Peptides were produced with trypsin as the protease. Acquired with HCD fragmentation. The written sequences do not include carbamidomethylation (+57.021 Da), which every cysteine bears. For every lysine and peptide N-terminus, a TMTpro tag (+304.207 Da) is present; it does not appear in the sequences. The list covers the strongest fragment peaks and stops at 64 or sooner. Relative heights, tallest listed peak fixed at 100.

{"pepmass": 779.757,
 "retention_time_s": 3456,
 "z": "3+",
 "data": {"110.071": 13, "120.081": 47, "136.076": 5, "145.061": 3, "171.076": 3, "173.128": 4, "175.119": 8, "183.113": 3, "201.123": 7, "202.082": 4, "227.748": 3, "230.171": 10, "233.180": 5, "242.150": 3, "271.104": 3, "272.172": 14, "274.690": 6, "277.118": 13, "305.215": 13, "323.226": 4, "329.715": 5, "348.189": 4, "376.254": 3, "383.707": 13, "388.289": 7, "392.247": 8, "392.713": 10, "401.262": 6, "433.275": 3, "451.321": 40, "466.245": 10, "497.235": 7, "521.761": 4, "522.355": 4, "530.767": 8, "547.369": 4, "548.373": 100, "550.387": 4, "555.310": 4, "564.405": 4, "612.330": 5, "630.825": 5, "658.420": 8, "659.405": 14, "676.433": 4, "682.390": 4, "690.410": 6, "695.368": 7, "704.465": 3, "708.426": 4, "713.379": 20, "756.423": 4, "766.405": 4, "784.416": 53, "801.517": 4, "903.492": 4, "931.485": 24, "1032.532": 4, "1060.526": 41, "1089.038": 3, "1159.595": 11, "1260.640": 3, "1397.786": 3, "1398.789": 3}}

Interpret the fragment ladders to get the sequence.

For the precursor at m/z 779.757 in charge state 3+, the neutral mass is 2336.249 Da.

y ladder, starting at 19.018 for water plus a proton, read from the C-terminus:
y1 451.321: +432.303 = K(+304.21)
y2 548.373: +97.052 = P
y3 676.433: +128.060 = Q
From the final y ion to the full peptide (MH+): 1660.82 = an unassigned stretch

Here is the b series, read from the N-terminus and starting from a proton (1.007):
b1 392.247: +391.240 = S with the terminal +304.21
b2 555.310: +163.063 = Y
b3 612.330: +57.020 = G
b4 713.379: +101.049 = T
b5 784.416: +71.037 = A
b6 931.485: +147.069 = F
b7 1060.526: +129.041 = E
b8 1159.595: +99.069 = V
b9 1260.640: +101.045 = T

Joining the ladders at b 1260.640 and y 676.433: 401.19 = an unassigned stretch

These steps get as far as SYGTAFEVT(401.19 Da)QPK, leaving the gaps open.

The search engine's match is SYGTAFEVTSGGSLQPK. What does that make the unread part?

401.19 Da is SGGSL, whose residues add up to 401.191.
Peptide mass: 2336.251 Da (calculated).

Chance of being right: 99%
Explained peaks: y(2) 548.373, b(5) 784.416, imm F 120.081, b(7) 1060.526, y(1) 451.321, b(6) 931.485, b(4) 713.379, y(3)-NH3 659.405, intact tag 305.215, internal FE 277.118, b(8) 1159.595, y(3)-H2O 658.420, b(1) 392.247, internal VT 201.123, b(4)-H2O 695.368, y(2)++ 274.690, imm Y 136.076, b(3) 612.330, b(2) 555.310, y(3) 676.433, internal SGG 202.082, internal VT-CO 173.128, a(6) 903.492, a(5) 756.423, b(5)-H2O 766.405, a(7) 1032.532, internal VT-H2O 183.113, internal LQ 242.150, b(9) 1260.640, internal SG 145.061